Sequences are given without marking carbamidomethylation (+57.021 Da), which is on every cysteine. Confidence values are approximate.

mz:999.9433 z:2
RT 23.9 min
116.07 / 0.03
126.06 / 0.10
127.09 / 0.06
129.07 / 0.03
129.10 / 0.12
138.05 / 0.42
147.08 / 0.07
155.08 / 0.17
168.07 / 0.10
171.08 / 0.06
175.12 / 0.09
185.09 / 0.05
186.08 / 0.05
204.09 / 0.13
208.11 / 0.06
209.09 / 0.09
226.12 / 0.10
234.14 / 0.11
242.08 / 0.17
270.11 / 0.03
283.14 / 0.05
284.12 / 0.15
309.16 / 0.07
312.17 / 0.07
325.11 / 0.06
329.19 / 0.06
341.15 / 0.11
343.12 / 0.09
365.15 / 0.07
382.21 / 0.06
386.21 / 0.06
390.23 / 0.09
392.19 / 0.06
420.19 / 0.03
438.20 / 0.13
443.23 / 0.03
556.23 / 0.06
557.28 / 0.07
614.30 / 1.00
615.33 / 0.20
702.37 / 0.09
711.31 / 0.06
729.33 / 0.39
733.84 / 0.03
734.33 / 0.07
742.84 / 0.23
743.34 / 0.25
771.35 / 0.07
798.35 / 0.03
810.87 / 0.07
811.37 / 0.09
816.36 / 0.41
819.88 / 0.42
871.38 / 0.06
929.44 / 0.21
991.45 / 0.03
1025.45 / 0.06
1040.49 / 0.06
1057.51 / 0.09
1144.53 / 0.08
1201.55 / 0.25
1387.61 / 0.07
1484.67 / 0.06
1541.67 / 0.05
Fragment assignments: y8 = 614.30; y19^2 = 819.88; y10 = 816.36; y9 = 729.33; y14 = 1201.55; y17^2 iso1 = 743.34; y17^2 = 742.84; y11 = 929.44; int(PG) = 155.08; b3-18 = 242.08; int(PGE) = 284.12; int(PGPGE) = 438.20; int(GPGE) = 341.15; y19-17^2 = 811.37; b4-18 = 343.12; y1 = 175.12; y12 = 1057.51; y13 = 1144.53; y18^2 = 771.35; y16 = 1387.61; y3-17 = 312.17; y19-18^2 = 810.87; y17-17^2 = 734.33; int(PGPG) = 309.16; y7 = 557.28; y3 = 329.19; y17 = 1484.67; y12-17 = 1040.49; y4 = 386.21; int(PG-28) = 127.09; int(PGEGSQ) = 556.23; y5 = 443.23; y17-18^2 = 733.84; y10-18 = 798.35
Sequences that fit:
1) DGSTPGPGEGSQLSN[Deamidated]GGGGGPGR: high
Modified residues: deamidation on N15
Intensity explained: 68%
Bond coverage: 16 of 22
Organism: Homo sapiens
Neutral mass: 1997.872 Da

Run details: Derived from Homo sapiens. Sample conditions: strain: primary human umbilical vein endothelial cells (HUVEC); material: cells; extract: nuclear protein fraction; treatment: untreated control; method: Q Exactive, data-dependent label-free. The digest was prepared with trypsin. Fragmentation = HCD.